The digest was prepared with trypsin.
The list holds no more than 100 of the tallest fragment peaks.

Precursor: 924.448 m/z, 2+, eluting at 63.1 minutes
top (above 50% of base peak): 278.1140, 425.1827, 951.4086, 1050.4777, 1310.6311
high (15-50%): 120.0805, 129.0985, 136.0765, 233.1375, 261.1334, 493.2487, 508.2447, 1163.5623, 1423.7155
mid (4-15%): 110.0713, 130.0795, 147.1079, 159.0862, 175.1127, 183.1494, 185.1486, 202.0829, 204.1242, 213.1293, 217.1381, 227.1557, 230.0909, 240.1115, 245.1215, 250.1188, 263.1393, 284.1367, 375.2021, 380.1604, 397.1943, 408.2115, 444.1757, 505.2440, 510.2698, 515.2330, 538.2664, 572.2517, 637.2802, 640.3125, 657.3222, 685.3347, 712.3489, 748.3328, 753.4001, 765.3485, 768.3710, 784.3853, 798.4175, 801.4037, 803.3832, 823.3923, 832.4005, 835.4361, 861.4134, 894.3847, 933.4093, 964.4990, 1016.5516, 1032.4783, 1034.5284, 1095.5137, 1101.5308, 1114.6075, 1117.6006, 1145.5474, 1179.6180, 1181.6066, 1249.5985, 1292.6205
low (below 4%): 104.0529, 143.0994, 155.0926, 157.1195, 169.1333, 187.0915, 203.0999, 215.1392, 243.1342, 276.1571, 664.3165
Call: YNFIFIVGEQEMTEK, secure
Mods: none; Matched intensity: 60%; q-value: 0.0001
Matched peaks: 104.0529 [immonium M], 120.0805 [immonium F], 136.0765 [immonium Y], 250.1188 [a2], 276.1571 [y2], 278.1140 [b2], 375.2021 [internal NFI], 425.1827 [b3], 444.1757 [internal GEQE], 508.2447 [y4], 510.2698 [a4], 538.2664 [b4], 637.2802 [y5], 685.3347 [b5], 765.3485 [y6], 798.4175 [b6], 894.3847 [y7], 951.4086 [y8], 1050.4777 [y9], 1145.5474 [y10-H2O], 1163.5623 [y10], 1292.6205 [y11-H2O], 1310.6311 [y11], 1423.7155 [y12]